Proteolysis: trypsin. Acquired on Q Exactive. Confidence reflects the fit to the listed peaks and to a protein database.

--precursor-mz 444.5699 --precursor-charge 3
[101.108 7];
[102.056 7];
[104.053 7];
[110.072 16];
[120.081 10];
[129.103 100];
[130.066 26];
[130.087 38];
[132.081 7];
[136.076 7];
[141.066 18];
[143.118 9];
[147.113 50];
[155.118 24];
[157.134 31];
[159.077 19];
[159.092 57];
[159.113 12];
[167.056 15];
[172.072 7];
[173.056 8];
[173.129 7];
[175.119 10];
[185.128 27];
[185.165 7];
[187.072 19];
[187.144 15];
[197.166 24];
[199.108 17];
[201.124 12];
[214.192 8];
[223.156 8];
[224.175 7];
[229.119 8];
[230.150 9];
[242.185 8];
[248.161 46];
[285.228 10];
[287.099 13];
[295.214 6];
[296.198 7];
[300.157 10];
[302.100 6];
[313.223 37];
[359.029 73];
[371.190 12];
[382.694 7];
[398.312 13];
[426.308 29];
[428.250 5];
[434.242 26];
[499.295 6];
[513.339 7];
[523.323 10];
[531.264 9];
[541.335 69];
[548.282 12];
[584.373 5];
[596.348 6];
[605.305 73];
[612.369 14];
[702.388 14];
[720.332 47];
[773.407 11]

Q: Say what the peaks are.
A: 147.113 (y(1) +K), 248.161 (y(2) +T), 434.242 (y(3) +W), 548.282 (y(4) +N), 605.305 (y(5) +G), 720.332 (y(6) +D), 242.185 (b(2) +KI), 313.223 (b(3) +A), 426.308 (b(4) +L), 541.335 (b(5) +D), 612.369 (b(6) +A), 129.103 (y(1)-18), 130.087 (y(1)-17), 230.150 (y(2)-18), 224.175 (b(2)-18), 295.214 (b(3)-18), 296.198 (b(3)-17), 523.323 (b(5)-18), 101.108 (a(1)), 214.192 (a(2)), 285.228 (a(3)), 398.312 (a(4)), 513.339 (a(5)), 584.373 (a(6)), 157.134 (internal-IA-28), 159.077 (internal-DA-28), 172.072 (internal-GN), 173.056 (internal-DG), 185.128 (internal-IA), 187.072 (internal-DA), 201.124 (internal-LD-28), 229.119 (internal-LD), 287.099 (internal-DGN), 300.157 (internal-ALD), 302.100 (internal-DAD), 371.190 (internal-ALDA), 159.092 (imm. W)

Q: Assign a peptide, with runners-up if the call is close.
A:
* KIALDADGNWTK [almost certain]

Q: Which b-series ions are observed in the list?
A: b2, b3, b4, b5 and b6.

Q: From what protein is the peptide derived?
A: Glycine--tRNA ligase beta subunit (glyS, P54381), residues 78 to 89.

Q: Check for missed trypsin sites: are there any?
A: Yes: after K1 (1 in all).